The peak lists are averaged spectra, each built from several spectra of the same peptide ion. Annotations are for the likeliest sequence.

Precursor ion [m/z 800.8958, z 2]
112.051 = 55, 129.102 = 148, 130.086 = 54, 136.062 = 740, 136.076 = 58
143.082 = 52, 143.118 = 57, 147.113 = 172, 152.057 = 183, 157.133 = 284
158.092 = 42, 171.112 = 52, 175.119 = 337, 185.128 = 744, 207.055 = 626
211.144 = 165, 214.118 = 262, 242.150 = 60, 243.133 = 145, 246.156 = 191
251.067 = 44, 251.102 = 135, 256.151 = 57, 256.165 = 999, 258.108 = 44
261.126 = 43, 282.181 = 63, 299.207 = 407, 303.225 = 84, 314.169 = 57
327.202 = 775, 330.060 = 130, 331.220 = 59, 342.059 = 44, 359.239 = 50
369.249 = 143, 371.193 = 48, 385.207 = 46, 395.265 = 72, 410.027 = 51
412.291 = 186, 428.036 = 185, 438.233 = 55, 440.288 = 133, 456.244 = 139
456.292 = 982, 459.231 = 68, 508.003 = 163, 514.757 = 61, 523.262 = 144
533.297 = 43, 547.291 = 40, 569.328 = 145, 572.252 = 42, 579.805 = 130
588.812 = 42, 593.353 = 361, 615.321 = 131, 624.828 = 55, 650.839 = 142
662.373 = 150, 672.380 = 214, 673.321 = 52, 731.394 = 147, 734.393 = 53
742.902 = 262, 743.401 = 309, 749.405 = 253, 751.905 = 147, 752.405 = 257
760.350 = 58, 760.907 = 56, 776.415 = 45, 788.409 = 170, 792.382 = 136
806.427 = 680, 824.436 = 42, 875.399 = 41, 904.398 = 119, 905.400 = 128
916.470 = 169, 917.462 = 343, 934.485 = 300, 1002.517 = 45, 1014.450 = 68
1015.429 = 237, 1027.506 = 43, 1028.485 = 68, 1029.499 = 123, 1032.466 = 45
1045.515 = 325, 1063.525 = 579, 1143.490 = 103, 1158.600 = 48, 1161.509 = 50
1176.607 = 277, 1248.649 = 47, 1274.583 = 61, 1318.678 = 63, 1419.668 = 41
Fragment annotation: 175.119: y1+; 246.156: y2+; 359.239: y3+; 456.292: y4+; 593.353: y5+; 760.350: y6+; 904.398: y8+; 1032.466: y9+; 1161.509: y10+; 1274.583: y11+; 673.321: y12++; 185.128: b2+; 256.165: b3+; 327.202: b4+; 440.288: b5+; 569.328: b6+; 158.092: y1-NH3+; 662.373: y6-H3PO4+; 749.405: y7-H3PO4+; 806.427: y8-H3PO4+; 934.485: y9-H3PO4+; 1014.450: y9-H2O+; 1015.429: y9-NH3+; 1063.525: y10-H3PO4+; 1143.490: y10-H2O+; 572.252: y10-H2O++; 1176.607: y11-H3PO4+; 588.812: y11-H3PO4++; 1318.678: y13-H3PO4+; 157.133: a2+; 299.207: a4+; 412.291: a5+; 751.905: precursor-H3PO4++; 792.382: precursor-NH3++; 143.082: internal-AA; 211.144: internal-PL; 214.118: internal-AAA; 243.133: internal-LE; 258.108: internal-EQ; 282.181: internal-PLA; 314.169: internal-ALE; 371.193: internal-LEQ; 385.207: internal-AALE; 752.405: precursor-H3PO4++ isotope; 905.400: y8+ isotope
ID: LAAALEQGSS[Phospho]HPLAR (probable, 95%)
Calculated monoisotopic mass: 1599.7770 Da
Cleavages seen: 12 of 14
Organism: Escherichia coli

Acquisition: Organism(s): Escherichia coli. Fragmentation was done with HCD.